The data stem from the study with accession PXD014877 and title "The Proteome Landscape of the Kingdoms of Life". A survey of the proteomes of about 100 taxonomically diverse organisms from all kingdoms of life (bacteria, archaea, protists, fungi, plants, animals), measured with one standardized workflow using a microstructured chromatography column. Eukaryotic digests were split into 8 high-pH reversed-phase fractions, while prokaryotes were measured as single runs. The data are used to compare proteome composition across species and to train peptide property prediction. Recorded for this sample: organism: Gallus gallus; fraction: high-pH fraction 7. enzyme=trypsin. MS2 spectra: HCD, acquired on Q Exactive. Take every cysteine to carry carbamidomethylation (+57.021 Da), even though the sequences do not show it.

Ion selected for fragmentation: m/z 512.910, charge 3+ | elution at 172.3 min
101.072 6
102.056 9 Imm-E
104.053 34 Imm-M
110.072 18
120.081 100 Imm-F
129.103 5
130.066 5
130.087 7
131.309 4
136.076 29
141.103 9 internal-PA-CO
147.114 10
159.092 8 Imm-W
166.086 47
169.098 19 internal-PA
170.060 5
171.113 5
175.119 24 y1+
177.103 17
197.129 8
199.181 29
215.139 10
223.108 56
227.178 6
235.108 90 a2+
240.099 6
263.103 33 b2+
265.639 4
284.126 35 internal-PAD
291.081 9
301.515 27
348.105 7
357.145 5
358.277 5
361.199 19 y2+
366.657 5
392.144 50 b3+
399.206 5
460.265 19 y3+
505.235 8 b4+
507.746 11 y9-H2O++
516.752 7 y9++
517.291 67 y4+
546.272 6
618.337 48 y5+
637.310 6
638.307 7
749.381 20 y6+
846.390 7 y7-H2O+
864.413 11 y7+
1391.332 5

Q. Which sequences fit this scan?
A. DFEIPADMTGVWR
Probability: 99%

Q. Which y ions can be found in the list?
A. y1, y2, y3, y4, y5, y6, y7 and y9.

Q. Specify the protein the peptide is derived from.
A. Chloride intracellular channel protein (CLIC2, A0A8V0YJY3, Gallus gallus), residues 249 to 261; it is shared, with other genes numbering 1.